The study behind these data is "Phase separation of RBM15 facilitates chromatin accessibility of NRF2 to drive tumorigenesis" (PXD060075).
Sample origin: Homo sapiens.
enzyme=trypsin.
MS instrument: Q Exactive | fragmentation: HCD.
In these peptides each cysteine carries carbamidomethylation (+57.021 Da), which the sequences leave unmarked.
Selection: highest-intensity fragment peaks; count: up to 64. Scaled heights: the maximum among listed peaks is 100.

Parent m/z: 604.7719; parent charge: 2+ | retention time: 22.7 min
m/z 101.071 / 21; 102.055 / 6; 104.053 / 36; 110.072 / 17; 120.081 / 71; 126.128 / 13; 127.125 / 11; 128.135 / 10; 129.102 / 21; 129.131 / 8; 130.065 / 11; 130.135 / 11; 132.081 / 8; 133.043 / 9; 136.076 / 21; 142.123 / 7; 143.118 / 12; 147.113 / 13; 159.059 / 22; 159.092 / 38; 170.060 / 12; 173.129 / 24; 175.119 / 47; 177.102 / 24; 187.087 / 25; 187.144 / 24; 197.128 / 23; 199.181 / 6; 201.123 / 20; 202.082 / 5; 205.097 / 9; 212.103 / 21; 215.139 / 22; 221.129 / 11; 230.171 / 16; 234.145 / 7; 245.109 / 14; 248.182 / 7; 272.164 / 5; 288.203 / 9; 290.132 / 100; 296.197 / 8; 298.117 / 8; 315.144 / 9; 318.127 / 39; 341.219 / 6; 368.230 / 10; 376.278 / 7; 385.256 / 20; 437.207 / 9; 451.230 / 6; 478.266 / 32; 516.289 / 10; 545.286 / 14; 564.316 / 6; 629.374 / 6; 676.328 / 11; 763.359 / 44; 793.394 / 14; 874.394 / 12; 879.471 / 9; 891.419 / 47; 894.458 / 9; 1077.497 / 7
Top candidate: MWQSMCPLR 99%
Mods: only the fixed ones
Chemical formula: C51H81N15O13S3
Bonds covered: 8 of 8
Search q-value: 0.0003
From protein: U5 small nuclear ribonucleoprotein 200 kDa helicase (SNRNP200, O75643)
Species: Homo sapiens
Observed mass: 1207.529 Da
Order not shown by the fragments: none
Fragment annotation: 101.071 (imm(Q)); 104.053 (imm(M)); 133.043 (imm(C(cam))); 159.092 (imm(W)); 175.119 (y1); 288.203 (y2); 290.132 (a2); 318.127 (b2); 368.230 (y3-NH3); 385.256 (y3); 437.207 (y7-H2O++); 545.286 (y4); 676.328 (y5); 763.359 (y6); 874.394 (y7-NH3); 891.419 (y7); 1077.497 (y8)